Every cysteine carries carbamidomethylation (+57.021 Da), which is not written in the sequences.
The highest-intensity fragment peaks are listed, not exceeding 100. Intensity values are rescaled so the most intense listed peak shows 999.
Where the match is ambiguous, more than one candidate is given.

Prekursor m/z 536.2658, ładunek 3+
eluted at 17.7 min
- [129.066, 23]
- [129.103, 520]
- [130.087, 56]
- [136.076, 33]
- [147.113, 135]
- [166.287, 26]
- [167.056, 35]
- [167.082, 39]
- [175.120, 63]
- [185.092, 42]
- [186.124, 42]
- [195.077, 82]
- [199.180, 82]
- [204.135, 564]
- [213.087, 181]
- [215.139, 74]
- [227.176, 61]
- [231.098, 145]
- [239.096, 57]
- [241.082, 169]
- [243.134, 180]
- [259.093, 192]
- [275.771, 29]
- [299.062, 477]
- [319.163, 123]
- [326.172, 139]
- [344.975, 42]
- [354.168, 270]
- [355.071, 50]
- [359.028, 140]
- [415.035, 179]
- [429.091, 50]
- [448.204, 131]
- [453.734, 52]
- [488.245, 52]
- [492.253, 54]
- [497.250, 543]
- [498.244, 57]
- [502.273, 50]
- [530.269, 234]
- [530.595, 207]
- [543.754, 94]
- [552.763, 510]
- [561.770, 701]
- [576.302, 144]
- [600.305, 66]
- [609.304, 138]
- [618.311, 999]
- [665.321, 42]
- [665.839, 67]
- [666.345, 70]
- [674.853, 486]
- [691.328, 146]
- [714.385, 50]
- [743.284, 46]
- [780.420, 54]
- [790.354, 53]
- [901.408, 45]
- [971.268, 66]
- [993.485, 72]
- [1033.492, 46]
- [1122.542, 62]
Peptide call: EEILESSKDKEDGK
Match confidence: 99%
Modifications: none; Molecular formula: C66H111N17O29; Calculated monoisotopic mass: 1605.7734 Da; Intensity explained: 75%; Bonds covered: 11 of 13; Precursor neutral mass: 1605.776 Da; Order taken from the database: S7-K8
Labelled peaks: y1-H2O+ (129.103); y1-NH3+ (130.087); y1+ (147.113); y2-H2O+ (186.124); internal-IL-CO (199.180); y2+ (204.135); internal-EI-CO (215.139); internal-IL (227.176); a2+ (231.098); b2-H2O+ (241.082); internal-EI (243.134); b2+ (259.093); y3+ (319.163); b3-H2O+ (354.168); y4+ (448.204); y8++ (453.734); y9-H2O++ (488.245); y9++ (497.250); p-H2O+++ (530.269); p-NH3+++ (530.595); y10-H2O++ (552.763); y10++ (561.770); y5+ (576.302); y11-H2O++ (609.304); y11++ (618.311); y12-H2O++ (665.839); y12-NH3++ (666.345); y12++ (674.853); y6+ (691.328); y9+ (993.485); y10+ (1122.542)

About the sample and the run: Sample origin: Homo sapiens. The sample was digested using trypsin. Fragmented using HCD.